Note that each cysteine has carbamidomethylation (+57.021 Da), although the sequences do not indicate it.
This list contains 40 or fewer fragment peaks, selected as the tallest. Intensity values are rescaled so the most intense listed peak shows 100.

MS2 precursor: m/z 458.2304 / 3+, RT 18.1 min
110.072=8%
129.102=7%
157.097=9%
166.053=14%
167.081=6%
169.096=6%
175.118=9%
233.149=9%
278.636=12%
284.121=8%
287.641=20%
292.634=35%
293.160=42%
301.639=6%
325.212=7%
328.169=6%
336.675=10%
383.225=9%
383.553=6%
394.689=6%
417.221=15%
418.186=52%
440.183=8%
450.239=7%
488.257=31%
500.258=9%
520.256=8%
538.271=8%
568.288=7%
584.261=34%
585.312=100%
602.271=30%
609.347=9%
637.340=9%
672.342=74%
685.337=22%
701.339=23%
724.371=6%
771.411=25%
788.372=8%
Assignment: RM(+15.99)NPSVSPANQR - very high
Molecular formula: C54H93N21O19S | Monoisotopic mass: 1371.6677 Da | Share of listed intensity explained: 74% | Protein match: Cyclic AMP-dependent transcription factor ATF-6 alpha (ATF6, P18850) | Residues: 404-415 | Taxon: Homo sapiens | Precursor neutral mass: 1371.669 Da | Stretches of unproven order: R1-N3, P4-S5, N10-Q11
Labelled peaks:
110.072=8% = unassigned
129.102=7% = unassigned
157.097=9% = unassigned
166.053=14% = unassigned
167.081=6% = unassigned
169.096=6% = int PA
175.118=9% = y1
233.149=9% = unassigned
278.636=12% = unassigned
284.121=8% = unassigned
287.641=20% = unassigned
292.634=35% = b5-H2O(2+)
293.160=42% = y5(2+)
301.639=6% = b5(2+)
325.212=7% = unassigned
328.169=6% = unassigned
336.675=10% = y6(2+)
383.225=9% = unassigned
383.553=6% = unassigned
394.689=6% = b7(2+)
417.221=15% = y3
418.186=52% = b3
440.183=8% = unassigned
450.239=7% = unassigned
488.257=31% = y4
500.258=9% = unassigned
520.256=8% = unassigned
538.271=8% = b5-CH4SO
568.288=7% = y5-NH3
584.261=34% = b5-H2O
585.312=100% = y5
602.271=30% = b5
609.347=9% = unassigned
637.340=9% = b6-CH4SO
672.342=74% = y6
685.337=22% = unassigned
701.339=23% = b6
724.371=6% = b7-CH4SO
771.411=25% = y7
788.372=8% = b7

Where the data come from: Sample origin: Homo sapiens. Conditions of this sample: strain: HCC1143; material: cells; extract: HLA class I bound peptides (immunoprecipitation); method: Q Exactive. Fragment ions were generated by HCD.